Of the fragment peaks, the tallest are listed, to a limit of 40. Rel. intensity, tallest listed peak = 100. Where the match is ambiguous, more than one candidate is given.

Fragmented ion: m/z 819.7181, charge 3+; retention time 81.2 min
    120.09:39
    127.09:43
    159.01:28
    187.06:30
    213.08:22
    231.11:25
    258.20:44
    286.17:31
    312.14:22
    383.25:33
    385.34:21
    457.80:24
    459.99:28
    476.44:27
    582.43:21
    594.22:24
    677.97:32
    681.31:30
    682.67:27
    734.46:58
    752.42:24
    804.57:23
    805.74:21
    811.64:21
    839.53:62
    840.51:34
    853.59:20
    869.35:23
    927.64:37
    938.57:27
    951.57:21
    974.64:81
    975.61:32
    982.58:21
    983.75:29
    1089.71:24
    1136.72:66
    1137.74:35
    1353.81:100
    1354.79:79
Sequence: TATDASAMGC[Carbamidomethyl]LLEPTVSASGFSQR
Estimated confidence: 90%
Mods: carbamidomethylation on C10 | Theoretical neutral mass: 2456.1312 Da | Precursor mass error: +0.5 ppm | Explained intensity: 26% | Bonds covered: 6 of 23 | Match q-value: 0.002 | Protein match: Uncharacterized protein (TGME49_248520, A0A125YQZ6) | Protein positions: 92-115 | Organism: Toxoplasma gondii | Precursor neutral mass: 2456.132 Da
Ions assigned:
- 1136.72: y11
- 839.53: y8
- 120.09: imm(F)
- 1137.74: y11 iso1
- 840.51: y8 iso1
- 681.31: y6
- 938.57: y9
- 752.42: y7
- 594.22: y5
- 853.59: b17^2

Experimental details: Sample from Toxoplasma gondii. Digestion enzyme: trypsin. Instrument used: Orbitrap Eclipse. Fragment masses are of low resolution, good to about 0.5 m/z.